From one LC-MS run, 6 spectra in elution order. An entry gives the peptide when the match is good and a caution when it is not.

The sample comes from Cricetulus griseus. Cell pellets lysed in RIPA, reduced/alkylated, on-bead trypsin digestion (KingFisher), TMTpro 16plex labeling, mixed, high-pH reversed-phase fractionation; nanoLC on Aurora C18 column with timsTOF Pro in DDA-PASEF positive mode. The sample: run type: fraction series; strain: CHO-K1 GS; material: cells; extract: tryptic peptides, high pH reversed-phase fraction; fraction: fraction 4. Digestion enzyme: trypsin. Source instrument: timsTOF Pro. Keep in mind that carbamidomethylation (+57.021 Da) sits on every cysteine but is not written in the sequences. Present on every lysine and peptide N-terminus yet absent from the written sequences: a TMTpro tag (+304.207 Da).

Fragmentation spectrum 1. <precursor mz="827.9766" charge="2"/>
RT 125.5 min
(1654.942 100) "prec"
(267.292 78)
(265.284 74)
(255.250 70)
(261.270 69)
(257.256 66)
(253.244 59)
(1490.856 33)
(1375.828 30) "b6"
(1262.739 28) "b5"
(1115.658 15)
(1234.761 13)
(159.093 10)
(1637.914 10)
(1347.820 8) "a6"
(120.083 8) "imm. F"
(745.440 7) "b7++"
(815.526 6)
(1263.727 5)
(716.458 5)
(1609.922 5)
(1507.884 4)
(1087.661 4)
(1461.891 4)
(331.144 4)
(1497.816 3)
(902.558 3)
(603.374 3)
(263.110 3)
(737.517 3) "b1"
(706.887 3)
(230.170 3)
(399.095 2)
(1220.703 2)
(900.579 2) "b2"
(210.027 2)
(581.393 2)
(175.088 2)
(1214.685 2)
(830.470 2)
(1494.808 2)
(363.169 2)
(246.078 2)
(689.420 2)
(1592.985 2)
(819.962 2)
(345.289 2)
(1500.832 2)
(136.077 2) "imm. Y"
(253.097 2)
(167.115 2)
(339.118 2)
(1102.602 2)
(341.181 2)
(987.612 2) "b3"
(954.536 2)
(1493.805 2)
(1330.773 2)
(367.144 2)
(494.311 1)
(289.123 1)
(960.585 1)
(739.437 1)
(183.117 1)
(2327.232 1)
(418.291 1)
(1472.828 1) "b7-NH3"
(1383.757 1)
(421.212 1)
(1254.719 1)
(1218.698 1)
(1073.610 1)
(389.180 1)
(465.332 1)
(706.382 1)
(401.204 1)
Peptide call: KYSQFINF (0.80)

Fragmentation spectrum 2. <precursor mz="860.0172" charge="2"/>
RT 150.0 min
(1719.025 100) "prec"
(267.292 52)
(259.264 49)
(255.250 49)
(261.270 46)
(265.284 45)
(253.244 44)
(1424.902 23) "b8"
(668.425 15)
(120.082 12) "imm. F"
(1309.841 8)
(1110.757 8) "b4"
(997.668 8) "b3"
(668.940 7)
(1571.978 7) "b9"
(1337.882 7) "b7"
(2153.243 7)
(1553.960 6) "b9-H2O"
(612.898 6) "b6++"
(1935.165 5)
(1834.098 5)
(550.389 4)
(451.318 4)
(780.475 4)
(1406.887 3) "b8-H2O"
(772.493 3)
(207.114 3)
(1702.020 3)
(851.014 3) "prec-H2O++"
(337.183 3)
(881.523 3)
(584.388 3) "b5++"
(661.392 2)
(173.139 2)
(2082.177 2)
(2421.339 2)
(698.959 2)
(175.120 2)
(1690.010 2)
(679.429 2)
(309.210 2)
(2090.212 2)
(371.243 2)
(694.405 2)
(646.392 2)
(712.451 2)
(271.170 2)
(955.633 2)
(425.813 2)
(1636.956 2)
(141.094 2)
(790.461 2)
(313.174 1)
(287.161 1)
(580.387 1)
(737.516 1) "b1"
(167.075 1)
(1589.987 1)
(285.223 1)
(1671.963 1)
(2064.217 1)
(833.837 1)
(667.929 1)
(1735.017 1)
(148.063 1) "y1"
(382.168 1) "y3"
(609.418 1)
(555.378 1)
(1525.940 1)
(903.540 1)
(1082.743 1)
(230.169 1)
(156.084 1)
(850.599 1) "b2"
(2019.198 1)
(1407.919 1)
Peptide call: KLFIGGLSFE (0.99)

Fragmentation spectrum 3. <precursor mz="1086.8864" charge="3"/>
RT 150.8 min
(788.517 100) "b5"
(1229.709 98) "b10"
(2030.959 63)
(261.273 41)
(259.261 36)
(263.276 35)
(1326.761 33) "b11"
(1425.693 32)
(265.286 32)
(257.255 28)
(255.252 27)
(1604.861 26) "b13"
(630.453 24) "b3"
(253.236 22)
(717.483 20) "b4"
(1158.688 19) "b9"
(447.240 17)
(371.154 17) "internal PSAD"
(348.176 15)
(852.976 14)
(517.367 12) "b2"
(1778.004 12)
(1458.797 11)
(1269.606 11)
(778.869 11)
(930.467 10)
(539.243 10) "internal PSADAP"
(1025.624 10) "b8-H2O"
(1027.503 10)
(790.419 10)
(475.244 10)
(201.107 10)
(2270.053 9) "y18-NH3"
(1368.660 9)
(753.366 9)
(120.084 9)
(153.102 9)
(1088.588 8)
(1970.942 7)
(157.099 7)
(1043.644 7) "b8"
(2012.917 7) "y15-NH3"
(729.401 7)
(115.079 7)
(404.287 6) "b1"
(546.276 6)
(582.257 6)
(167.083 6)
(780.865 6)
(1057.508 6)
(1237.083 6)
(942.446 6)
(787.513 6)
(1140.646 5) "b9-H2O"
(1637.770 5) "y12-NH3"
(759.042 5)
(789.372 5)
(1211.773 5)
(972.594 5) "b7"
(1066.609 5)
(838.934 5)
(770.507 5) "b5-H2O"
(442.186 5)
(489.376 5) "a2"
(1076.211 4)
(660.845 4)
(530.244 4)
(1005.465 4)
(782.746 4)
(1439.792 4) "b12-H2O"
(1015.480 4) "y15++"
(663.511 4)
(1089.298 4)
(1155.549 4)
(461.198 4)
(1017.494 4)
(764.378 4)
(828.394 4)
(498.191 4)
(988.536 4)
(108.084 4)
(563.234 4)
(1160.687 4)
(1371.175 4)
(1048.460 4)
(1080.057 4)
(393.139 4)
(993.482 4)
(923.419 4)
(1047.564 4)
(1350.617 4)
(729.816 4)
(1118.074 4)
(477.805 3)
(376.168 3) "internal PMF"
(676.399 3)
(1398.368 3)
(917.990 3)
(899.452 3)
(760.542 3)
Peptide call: VILSAPSADAPMFVM[Oxidation]GVNHDKYANS (0.85)

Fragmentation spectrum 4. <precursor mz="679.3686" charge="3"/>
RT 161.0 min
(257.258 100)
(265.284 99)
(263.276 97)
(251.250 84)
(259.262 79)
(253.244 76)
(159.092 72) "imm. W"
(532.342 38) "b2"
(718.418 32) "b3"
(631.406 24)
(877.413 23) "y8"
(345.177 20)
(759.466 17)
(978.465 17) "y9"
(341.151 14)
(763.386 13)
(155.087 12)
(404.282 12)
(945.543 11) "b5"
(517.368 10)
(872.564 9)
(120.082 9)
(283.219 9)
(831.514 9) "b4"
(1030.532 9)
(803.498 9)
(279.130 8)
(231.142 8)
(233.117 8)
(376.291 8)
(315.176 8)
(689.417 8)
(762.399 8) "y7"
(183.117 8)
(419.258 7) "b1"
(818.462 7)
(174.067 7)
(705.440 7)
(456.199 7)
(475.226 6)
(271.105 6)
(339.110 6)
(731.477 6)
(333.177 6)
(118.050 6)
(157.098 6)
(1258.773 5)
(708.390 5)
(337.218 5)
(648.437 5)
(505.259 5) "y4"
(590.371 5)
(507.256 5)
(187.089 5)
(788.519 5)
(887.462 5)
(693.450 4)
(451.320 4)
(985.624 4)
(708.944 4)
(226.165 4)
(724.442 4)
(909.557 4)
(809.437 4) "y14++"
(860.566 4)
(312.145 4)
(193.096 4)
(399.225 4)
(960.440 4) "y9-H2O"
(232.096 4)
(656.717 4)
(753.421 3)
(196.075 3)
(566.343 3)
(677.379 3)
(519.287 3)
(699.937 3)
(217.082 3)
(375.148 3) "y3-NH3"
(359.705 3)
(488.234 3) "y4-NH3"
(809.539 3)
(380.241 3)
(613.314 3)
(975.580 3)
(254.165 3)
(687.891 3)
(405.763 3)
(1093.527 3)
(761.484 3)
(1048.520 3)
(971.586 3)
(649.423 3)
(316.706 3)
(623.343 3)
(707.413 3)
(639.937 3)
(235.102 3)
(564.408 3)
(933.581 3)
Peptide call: NLWLNLTDGSILCGR (0.99)

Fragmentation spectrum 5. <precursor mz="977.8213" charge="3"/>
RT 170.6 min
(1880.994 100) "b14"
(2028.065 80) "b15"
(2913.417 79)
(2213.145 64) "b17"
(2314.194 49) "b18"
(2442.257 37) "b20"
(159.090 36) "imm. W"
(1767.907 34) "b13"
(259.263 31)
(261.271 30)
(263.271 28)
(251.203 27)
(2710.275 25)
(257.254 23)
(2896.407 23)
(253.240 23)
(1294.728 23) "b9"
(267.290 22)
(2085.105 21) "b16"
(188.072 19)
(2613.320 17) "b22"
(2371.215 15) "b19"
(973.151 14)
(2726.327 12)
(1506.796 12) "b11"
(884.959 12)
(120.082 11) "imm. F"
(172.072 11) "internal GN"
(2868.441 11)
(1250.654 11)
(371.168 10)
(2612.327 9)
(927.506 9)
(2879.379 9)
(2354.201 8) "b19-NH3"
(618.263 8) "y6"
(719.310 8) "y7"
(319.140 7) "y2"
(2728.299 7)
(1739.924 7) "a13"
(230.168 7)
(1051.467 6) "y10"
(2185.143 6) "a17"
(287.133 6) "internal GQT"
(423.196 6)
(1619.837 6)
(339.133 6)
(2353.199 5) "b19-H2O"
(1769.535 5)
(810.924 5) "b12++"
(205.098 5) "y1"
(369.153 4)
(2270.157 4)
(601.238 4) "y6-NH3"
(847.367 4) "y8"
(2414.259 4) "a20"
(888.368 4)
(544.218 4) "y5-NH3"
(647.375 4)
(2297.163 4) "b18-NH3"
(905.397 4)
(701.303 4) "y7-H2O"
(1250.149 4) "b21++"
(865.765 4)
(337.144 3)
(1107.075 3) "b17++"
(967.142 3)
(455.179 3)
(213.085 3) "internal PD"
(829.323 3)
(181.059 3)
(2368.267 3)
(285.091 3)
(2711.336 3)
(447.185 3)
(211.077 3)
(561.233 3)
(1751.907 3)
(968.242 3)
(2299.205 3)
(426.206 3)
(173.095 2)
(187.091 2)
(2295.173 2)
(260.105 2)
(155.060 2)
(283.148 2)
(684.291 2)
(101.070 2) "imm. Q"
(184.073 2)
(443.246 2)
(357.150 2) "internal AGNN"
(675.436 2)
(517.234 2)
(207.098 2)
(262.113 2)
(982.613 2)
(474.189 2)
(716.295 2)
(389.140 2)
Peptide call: SGPFGQLFRPDNFIFGQTGAGNNW (0.99)

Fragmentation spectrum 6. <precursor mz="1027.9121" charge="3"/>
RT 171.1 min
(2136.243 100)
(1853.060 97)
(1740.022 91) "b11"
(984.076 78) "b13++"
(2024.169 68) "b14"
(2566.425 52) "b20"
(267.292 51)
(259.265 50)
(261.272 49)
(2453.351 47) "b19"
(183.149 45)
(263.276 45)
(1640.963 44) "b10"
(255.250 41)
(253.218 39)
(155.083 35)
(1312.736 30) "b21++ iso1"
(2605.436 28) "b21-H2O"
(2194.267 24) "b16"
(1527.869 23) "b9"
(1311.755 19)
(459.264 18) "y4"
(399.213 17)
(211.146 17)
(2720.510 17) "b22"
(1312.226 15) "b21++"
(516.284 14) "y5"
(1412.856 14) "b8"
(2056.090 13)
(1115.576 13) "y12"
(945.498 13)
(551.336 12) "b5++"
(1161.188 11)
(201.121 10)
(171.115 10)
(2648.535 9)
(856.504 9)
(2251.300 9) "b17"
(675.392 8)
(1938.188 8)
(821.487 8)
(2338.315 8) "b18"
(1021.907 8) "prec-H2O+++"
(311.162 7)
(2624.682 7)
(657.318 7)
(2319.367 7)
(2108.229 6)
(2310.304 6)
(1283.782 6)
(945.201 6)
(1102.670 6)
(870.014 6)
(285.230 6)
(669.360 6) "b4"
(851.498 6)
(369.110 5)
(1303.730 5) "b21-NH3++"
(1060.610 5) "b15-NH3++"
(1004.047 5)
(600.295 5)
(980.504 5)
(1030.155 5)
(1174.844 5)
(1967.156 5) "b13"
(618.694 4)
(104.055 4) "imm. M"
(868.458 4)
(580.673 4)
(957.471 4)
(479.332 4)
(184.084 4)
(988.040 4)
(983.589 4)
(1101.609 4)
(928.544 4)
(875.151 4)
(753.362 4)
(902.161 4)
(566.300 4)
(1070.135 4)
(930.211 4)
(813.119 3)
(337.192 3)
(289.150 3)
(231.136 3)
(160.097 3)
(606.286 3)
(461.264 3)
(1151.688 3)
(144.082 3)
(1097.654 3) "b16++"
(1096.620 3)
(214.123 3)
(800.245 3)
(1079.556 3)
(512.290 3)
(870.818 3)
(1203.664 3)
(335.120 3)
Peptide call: GYSGKPITDIVNIGIGGSDLGPLMV (0.99)